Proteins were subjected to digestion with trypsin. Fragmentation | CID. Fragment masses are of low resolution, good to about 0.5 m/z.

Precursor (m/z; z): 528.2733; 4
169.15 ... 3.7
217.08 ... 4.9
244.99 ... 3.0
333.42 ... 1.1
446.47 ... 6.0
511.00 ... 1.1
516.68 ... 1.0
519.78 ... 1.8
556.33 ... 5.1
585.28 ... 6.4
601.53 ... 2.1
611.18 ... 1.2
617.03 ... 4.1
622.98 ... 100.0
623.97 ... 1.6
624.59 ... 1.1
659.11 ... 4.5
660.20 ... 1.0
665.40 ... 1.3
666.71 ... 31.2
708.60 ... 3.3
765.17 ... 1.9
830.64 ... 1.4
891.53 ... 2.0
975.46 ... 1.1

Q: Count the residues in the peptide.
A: It contains 18 residues.

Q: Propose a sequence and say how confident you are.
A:
1. IMLSHLVDYFPEFDGAKK	99%

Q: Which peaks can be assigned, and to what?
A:
217.08: a2
244.99: b2
556.33: y14^3
585.28: y15^3
622.98: y16^3
666.71: y17^3
708.60: y12^2

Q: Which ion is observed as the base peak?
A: m/z 622.98 is assigned as y16^3, that is, the last 16 residues (LSHLVDYFPEFDGAKK), charge 3+.

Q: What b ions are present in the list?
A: b2.

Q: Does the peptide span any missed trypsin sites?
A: 1 missed, following K17.

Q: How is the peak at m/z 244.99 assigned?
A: m/z 244.99 is labelled b2, which refers to the first 2 residues (IM), charge 1+.